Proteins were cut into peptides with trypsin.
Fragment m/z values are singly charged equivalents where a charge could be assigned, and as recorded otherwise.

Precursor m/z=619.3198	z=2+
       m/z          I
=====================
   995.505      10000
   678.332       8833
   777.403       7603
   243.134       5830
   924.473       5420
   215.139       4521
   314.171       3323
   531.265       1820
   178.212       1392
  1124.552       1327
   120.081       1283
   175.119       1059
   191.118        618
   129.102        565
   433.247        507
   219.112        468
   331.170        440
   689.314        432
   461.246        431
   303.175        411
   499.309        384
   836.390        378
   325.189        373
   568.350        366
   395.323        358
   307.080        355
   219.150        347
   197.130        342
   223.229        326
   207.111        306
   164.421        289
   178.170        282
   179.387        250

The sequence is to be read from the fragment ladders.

The precursor ion (m/z 619.3198, charge 2+) has a neutral mass of 1236.625 Da.

y ladder, read from the C-terminal end, beginning with water plus a proton (19.018):
y1 175.119: +156.101 = R
y? 303.175: +128.056 = maybe Q, or A + G; order not shown
y? 531.265: +228.090 = maybe M + P, or N + N; order not shown
y? 678.332: +147.067 = F
y? 777.403: +99.071 = V
y? 924.473: +147.070 = F
y? 995.505: +71.032 = A
y? 1124.552: +129.047 = E
Last y ion to MH+: 113.08 = L/I

The b series goes from the N-terminus, and its starting value is a proton (1.007):
b2 243.134: +242.127 = maybe E + L/I, or K + N; order not shown
b3 314.171: +71.037 = A
b4 461.246: +147.075 = F

Putting the steps together: LEAFVF[228.090][128.056]R. This is not a full sequence. Any L could be I.

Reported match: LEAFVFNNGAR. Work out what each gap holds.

228.090 Da is NN, whose residues add up to 228.086.
128.056 Da is GA, whose residues add up to 128.059.
Peptide mass: 1236.625 Da (calculated).

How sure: 0.99
Peak annotations: {"120.081": "imm. F", "175.119": "y(1)", "191.118": "internal-AF-CO", "215.139": "a(2)", "219.112": "internal-AF", "243.134": "b(2)", "303.175": "y(3)", "314.171": "b(3)", "433.247": "a(4)", "461.246": "b(4)", "531.265": "y(5)", "678.332": "y(6)", "777.403": "y(7)", "924.473": "y(8)", "995.505": "y(9)", "1124.552": "y(10)"}